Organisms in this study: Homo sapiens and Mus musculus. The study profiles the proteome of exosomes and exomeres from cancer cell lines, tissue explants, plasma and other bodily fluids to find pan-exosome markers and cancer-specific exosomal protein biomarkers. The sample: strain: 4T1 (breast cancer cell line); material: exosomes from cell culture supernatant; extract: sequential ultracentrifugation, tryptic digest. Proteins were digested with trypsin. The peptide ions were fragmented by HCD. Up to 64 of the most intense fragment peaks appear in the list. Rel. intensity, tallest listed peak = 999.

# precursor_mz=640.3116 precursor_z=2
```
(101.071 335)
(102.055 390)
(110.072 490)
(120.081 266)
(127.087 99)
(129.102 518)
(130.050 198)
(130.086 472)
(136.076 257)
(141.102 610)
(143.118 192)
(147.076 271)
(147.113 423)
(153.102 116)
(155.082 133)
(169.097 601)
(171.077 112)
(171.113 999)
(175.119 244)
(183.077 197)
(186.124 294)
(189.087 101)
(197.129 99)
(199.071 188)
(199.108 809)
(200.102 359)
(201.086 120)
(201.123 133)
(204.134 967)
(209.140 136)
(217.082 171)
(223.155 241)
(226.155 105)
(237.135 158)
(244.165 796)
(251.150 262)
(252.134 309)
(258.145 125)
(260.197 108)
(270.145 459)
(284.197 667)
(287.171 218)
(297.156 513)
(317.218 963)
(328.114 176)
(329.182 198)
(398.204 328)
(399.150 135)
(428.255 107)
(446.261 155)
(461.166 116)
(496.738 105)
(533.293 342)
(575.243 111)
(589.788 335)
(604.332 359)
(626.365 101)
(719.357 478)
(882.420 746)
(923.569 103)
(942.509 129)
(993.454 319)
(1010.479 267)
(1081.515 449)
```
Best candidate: TPAQYDASE[+57.0215]LK (confidence 65%)
Assignments: y1 147.113 | y2 260.197 | y3 446.261 | y4 533.293 | y5 604.332 | y6 719.357 | y7 882.420 | y8 1010.479 | y9 1081.515 | y10²⁺ 589.788 | b2 199.108 | b3 270.145 | b4 398.204 | y1-H2O 129.102 | y1-NH3 130.086 | y3-H2O 428.255 | y8-NH3 993.454 | y8-H2O²⁺ 496.738 | b3-H2O 252.134 | a2 171.113 | internal PAQ 297.156 | internal PAQYD 575.243 | immonium Q 101.071 | immonium Y 136.076